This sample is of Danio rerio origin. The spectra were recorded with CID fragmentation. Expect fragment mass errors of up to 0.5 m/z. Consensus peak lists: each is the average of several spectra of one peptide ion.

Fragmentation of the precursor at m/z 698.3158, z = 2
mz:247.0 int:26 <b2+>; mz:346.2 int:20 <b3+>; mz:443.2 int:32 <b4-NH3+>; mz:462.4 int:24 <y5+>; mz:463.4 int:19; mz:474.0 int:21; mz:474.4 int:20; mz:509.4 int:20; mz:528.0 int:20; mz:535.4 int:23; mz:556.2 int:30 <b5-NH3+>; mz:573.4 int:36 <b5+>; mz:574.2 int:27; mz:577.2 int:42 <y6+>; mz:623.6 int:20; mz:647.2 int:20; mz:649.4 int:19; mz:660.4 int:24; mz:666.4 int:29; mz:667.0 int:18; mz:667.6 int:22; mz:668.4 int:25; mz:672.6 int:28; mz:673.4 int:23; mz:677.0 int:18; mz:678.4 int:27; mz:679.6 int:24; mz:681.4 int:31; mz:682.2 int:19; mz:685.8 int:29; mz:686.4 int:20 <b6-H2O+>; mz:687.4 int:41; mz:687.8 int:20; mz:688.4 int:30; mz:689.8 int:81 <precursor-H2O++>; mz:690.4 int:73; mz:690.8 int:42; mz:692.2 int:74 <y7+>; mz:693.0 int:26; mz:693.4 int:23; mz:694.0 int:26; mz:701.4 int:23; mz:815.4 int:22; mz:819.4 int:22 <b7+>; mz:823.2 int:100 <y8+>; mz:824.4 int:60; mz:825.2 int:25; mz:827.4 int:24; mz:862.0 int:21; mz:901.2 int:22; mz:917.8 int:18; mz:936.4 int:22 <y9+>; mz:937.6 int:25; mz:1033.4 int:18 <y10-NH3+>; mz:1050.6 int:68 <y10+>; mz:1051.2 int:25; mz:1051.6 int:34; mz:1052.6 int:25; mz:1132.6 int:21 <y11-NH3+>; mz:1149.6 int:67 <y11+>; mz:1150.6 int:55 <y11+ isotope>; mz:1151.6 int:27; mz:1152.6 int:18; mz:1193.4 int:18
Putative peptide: VM[Oxidation]VNLMDDSGNGK, almost certain, 99%
Mods: oxidation on M2
Molecular formula: C55H94N16O22S2
Monoisotopic mass: 1394.6170 Da